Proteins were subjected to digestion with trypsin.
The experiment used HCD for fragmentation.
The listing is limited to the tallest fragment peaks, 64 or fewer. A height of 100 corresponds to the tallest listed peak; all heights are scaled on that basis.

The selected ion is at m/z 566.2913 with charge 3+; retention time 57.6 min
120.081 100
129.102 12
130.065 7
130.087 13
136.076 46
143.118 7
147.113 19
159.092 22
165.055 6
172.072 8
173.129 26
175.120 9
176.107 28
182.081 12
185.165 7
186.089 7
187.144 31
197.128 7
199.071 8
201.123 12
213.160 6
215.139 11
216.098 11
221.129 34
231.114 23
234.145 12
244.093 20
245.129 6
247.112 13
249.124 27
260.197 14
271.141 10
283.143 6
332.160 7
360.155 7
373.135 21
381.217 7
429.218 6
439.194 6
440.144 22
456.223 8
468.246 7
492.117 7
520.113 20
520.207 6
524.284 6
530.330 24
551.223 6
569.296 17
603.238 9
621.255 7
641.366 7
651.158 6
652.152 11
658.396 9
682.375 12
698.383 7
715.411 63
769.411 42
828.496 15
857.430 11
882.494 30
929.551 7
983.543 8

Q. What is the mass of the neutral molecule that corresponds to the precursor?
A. Taking the proton mass 1.00728 off the m/z and then multiplying by 3 gives 1695.852 Da.

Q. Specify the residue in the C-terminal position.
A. Lysine, written K.

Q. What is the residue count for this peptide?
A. 15 residues.

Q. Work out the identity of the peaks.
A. y1 (147.113), y2 (260.197), y5 (530.330), y7 (715.411), y8 (828.496), y9 (929.551), b2 (244.093), b3 (373.135), b4 (520.207), b5 (621.255), y1-H2O (129.102), y1-NH3 (130.087), y6-NH3 (641.366), y7-NH3 (698.383), b5-H2O (603.238), a2 (216.098), int GNV (271.141), Imm-F (120.081)

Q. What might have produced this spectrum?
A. NEEFTFTLGQGNVIK
Reliability: 0.99
Alternative assignments: none
Probably mixed in: FTISLTSFSK (2+, m/z 565.81): y2 (234.145), b2 (249.124), y3 (381.217), y4 (468.246), y5 (569.296), y6 (682.375), y7 (769.411), y8 (882.494), y9 (983.543)